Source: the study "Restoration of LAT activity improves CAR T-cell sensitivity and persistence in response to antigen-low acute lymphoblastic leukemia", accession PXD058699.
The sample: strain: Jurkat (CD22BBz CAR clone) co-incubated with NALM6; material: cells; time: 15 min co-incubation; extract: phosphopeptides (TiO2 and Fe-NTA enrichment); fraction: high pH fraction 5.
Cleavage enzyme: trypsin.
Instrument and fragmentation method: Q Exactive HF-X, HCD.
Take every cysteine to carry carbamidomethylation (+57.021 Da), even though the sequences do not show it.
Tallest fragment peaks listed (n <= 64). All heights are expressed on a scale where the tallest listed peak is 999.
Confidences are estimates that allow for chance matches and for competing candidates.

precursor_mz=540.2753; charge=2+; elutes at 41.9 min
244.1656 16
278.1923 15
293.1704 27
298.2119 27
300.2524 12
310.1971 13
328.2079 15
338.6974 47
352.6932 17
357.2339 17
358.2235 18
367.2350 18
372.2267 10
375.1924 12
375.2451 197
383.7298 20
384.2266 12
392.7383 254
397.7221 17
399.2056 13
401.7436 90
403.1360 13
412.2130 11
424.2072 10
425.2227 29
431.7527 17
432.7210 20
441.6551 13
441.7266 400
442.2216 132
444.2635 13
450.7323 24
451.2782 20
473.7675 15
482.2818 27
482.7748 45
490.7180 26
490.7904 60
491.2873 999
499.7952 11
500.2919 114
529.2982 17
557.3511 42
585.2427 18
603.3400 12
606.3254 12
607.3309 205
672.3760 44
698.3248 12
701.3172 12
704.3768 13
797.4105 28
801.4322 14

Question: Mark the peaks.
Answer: 278.1923 = y_2 +PR[+6.0201], 375.2451 = y_3 +P, 310.1971 = b_2 +FR[+6.0201], 425.2227 = b_3 +D, 357.2339 = y_3-H2O, 358.2235 = y_3-NH3, 444.2635 = y_4-H3PO4, 557.3511 = y_5-H3PO4, 672.3760 = y_6-H3PO4, 293.1704 = b_2-NH3, 607.3309 = b_5-H3PO4, 704.3768 = b_6-H3PO4, 352.6932 = b_6-H3PO4++, 801.4322 = b_7-H3PO4, 491.2873 = prec-H3PO4++

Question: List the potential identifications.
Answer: FR[+6.0201]DLS[+79.9663]PPR[+6.0201]
Match confidence: near certain
Next best: n/a

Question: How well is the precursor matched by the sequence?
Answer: Expected m/z 540.2755; deviation -0.3 ppm.

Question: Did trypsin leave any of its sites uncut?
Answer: None were missed.